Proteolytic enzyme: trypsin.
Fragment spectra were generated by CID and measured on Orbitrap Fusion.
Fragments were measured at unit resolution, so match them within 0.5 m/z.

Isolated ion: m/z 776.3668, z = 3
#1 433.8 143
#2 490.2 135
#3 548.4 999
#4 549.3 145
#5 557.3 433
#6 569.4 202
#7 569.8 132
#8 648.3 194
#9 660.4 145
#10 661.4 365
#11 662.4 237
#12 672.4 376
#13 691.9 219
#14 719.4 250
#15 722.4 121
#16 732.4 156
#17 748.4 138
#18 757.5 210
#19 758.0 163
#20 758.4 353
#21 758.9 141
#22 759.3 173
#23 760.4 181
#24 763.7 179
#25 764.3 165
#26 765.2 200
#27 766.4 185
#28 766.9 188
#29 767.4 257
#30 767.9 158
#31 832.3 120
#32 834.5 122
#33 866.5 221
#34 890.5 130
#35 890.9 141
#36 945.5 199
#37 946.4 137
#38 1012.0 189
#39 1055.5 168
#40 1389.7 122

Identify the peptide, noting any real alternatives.
  YFDSFGDLSSASAIM(ox)GNPK(itraq8) [0.99]

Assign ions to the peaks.
548.4: y2
719.4: y4
662.4: y3
866.5: y5
691.9: y11 2+
569.4: y8 2+
945.5: b8
648.3: y10 2+
549.3: y2 M+1
660.4: b5
433.8: y5 2+
748.4: y12 2+
946.4: b8 M+1
890.5: b17 2+
834.5: y14 2+
722.4: b14-H2O 2+
832.3: b7